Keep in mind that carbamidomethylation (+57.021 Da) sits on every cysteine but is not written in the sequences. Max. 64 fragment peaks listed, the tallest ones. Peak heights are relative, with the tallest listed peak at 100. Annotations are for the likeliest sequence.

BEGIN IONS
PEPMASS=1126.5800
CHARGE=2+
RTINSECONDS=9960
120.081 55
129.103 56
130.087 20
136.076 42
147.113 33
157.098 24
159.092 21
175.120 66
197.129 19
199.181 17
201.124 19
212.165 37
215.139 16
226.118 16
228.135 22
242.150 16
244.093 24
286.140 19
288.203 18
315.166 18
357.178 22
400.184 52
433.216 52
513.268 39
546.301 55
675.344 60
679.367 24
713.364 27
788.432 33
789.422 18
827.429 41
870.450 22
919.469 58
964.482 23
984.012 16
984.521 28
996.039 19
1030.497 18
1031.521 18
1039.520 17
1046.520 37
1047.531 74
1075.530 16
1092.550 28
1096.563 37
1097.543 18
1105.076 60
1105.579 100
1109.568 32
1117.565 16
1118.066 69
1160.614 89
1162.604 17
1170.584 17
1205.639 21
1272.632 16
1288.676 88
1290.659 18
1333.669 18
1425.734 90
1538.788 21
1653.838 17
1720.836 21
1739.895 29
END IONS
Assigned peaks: 175.12 [y1 +R], 433.22 [y4 +GSN], 546.30 [y5 +L], 675.34 [y6 +E], 788.43 [y7 +L], 919.47 [y8 +M], 1047.53 [y9 +Q], 1160.61 [y10 +L], 1288.68 [y11 +Q], 1425.73 [y12 +H], 713.36 [y12(2+)], 1739.90 [y15 +SNL], 870.45 [y15(2+)], 984.01 [y17(2+) +NL], 157.10 [b1 +[Carbamyl]-I], 286.14 [b2 +E], 400.18 [b3 +N], 513.27 [b4 +L], 827.43 [b7 +SNL], 964.48 [b8 +H], 1092.55 [b9 +Q], 1205.64 [b10 +L], 1039.52 [b18(2+)], 1030.50 [y9-17], 1075.53 [b9-17], 129.10 [a1], 1117.57 [precursor-18(2+)], 1118.07 [precursor-17(2+)], 201.12 [internal LS], 228.14 [internal NL], 242.15 [internal QL], 244.09 [internal EN], 315.17 [internal NLS], 357.18 [internal ENL], 984.52 [y17(2+) M+1]
Best match: [Carbamyl]-IENLSNLHQLQMLELGSNR
Confidence: 99%
Modifications: carbamylation on the N-terminus; Precursor error: +3.3 ppm; Cleavages seen: 14 of 18; Protein's organism: Homo sapiens; Observed mass: 2251.145 Da; Order taken from the database: S5-L7, G16-N18

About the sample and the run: Sample from Homo sapiens. Method-development study that tests isoelectric focusing of peptides on immobilized pH gradient (IPG) strips as a first fractionation dimension for deep shotgun proteomics of HEK293 cells. Different strip types, strip cutting schemes (e.g. 6 versus 24 pieces), peptide loads (25 µg, 250 µg, 1 mg) and elution steps were compared, with unfractionated digests as reference. Sample details: run type: fraction series; strain: HEK293; material: cells; dose: 250 µg peptide; fraction: 03. The proteins were cleaved with trypsin. Fragmentation | HCD.